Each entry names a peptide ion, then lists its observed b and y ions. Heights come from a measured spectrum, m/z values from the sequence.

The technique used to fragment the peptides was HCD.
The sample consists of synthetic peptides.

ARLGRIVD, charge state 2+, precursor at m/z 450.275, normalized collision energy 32
134.04	12	y(1)
228.15	18	b(2)
233.11	18	y(2)
277.68	91	b(5)^2
334.22	44	b(6)^2
336.71	2	y(6)^2
341.23	3	b(3)
383.76	88	b(7)^2
398.25	4	b(4)
414.76	9	y(7)^2
502.30	3	y(4)
554.35	2	b(5)
559.32	41	y(5)
672.40	100	y(6)

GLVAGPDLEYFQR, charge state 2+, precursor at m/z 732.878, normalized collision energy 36
171.11	70	b(2)
175.12	28	y(1)
270.18	58	b(3)
303.18	9	y(2)
341.22	3	b(4)
398.24	2	b(5)
450.25	18	y(3)
534.26	16	y(8)^2
562.77	2	y(9)^2
613.31	62	y(4)
742.35	48	y(5)
855.44	83	y(6)
970.46	31	y(7)
1067.52	65	y(8)
1124.54	100	y(9)
1195.57	78	y(10)
1294.64	10	y(11)

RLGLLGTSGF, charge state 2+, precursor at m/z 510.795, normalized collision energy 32
166.09	100	y(1)
223.11	48	y(2)
305.71	2	b(6)^2
310.14	13	y(3)
440.30	23	b(4)
468.21	3	y(5)
553.38	33	b(5)
610.40	30	b(6)
711.45	28	b(7)
798.48	36	b(8)
855.50	49	b(9)

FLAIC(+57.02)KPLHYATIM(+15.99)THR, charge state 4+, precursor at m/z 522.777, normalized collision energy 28
175.12	8	y(1)
261.16	39	b(2)
312.18	4	y(2)
332.20	13	b(3)
337.18	2	y(5)^2
387.70	4	y(6)^2
413.23	13	y(3)
423.22	4	y(7)^2
504.75	7	y(8)^2
548.61	25	y(13)^3
560.26	11	y(4)
573.28	7	y(9)^2
586.30	29	y(14)^3
609.98	100	y(15)^3
647.68	18	y(16)^3
673.35	6	y(5)
678.35	23	y(11)^2
708.38	4	b(12)^2
742.40	12	y(12)^2
774.39	13	y(6)
822.41	33	y(13)^2
845.43	14	y(7)
878.95	2	y(14)^2
1008.49	6	y(8)

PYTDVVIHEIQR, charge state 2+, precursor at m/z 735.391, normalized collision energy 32
175.12	15	y(1)
261.12	43	b(2)
303.18	7	y(2)
362.17	24	b(3)
398.23	4	y(6)^2
416.26	19	y(3)
447.76	4	y(7)^2
477.20	64	b(4)
497.30	9	y(8)^2
545.30	28	y(4)
554.81	5	y(9)^2
576.27	32	b(5)
605.33	26	y(10)^2
675.33	22	b(6)
682.36	84	y(5)
686.86	21	y(11)^2
788.42	5	b(7)
795.45	93	y(6)
894.52	100	y(7)
925.48	4	b(8)
993.58	43	y(8)
1054.52	5	b(9)
1108.61	45	y(9)
1167.60	1	b(10)
1209.66	88	y(10)
1372.72	19	y(11)